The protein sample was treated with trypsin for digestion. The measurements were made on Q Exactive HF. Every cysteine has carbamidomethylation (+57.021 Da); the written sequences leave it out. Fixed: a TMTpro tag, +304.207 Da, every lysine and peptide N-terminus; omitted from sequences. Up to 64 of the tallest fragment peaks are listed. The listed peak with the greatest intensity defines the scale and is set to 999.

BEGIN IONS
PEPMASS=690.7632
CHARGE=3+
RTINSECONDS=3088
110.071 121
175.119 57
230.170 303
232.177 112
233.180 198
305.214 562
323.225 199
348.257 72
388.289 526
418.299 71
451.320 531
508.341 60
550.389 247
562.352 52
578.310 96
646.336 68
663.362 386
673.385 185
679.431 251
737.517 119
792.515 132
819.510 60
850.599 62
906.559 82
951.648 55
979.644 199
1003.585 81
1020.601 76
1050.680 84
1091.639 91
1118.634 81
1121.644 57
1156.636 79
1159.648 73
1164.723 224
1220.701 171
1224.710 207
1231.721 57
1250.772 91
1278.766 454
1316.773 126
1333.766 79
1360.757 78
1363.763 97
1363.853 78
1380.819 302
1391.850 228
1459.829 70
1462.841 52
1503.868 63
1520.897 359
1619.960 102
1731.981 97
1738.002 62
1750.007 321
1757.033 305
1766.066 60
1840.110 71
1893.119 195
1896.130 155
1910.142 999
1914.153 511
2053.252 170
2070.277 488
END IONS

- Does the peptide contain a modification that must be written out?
  No, none.

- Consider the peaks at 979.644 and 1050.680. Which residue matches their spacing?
  They sit 71.036 apart, and that matches alanine (A) (residue mass 71.037).

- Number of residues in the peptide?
  The peptide has 10 residues.

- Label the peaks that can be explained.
  451.32: y1 +K | 550.39: y2 +V | 679.43: y3 +E | 792.52: y4 +L | 906.56: y5 +N | 1020.60: y6 +N | 1091.64: y7 +A | 1333.77: y9 +LE | 737.52: b1 +K | 850.60: b2 +L | 979.64: b3 +E | 1050.68: b4 +A | 1164.72: b5 +N | 1278.77: b6 +N | 1391.85: b7 +L | 1520.90: b8 +E | 1619.96: b9 +V | 1503.87: b8-NH3 | 951.65: a3 | 1250.77: a6 | 1363.85: a7 | 2070.28: prec | 305.21: intact tag

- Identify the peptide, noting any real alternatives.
  #1 KLEANNLEVK, 0.99

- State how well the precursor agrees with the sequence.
  The m/z calculates to 690.7628, so the error is +0.6 ppm.

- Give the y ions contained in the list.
  y1, y2, y3, y4, y5, y6, y7 and y9.

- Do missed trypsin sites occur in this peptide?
  1; cleavage was missed after K1.